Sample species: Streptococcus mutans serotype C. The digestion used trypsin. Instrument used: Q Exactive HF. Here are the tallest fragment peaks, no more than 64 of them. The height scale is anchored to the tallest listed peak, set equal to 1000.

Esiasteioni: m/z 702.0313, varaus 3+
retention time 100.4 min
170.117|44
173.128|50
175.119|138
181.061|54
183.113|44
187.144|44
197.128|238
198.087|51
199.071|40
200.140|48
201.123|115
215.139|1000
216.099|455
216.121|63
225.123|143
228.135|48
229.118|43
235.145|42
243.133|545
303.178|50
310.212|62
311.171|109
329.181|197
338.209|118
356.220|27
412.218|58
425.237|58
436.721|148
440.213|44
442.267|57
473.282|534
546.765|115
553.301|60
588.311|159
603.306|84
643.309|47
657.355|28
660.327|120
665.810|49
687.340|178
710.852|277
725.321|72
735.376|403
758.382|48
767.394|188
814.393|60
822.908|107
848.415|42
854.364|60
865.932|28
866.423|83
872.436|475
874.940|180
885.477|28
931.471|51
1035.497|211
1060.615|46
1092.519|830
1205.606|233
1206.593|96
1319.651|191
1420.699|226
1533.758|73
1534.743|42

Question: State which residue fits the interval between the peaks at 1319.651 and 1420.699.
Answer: Measured gap 101.048 versus residue mass 101.048: a match to threonine (T).

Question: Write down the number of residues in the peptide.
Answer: 18 residues.

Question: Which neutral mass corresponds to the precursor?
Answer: Neutral mass: 2103.072 Da; formula: (m/z − 1.00728) × 3.

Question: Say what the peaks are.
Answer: 175.119 y(1), 303.178 y(2), 473.282 y(4), 588.311 y(5), 735.376 y(6), 872.436 y(7), 436.721 y(7)++, 1035.497 y(8), 1092.519 y(9), 546.765 y(9)++, 1205.606 y(10), 603.306 y(10)++, 1319.651 y(11), 660.327 y(11)++, 1420.699 y(12), 710.852 y(12)++, 767.394 y(13)++, 874.940 y(15)++, 243.133 b(2), 356.220 b(3), 758.382 y(13)-H2O++, 822.908 y(14)-NH3++, 865.932 y(15)-H2O++, 866.423 y(15)-NH3++, 225.123 b(2)-H2O, 338.209 b(3)-H2O, 425.237 b(4)-H2O, 553.301 b(5)-H2O, 215.139 a(2), 173.128 internal IS-CO, 183.113 internal IS-H2O, 198.087 internal SQ-H2O, 200.140 internal NL-CO, 201.123 internal IS, 216.099 internal SQ, 228.135 internal NL, 311.171 internal ISQ-H2O, 329.181 internal ISQ, 442.267 internal LISQ

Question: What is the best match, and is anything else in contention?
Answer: ELISQLTNLGYHFDGLQR - high, 99%

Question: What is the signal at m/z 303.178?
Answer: m/z 303.178 is due to y(2), that is, the last 2 residues (QR), charge 1+.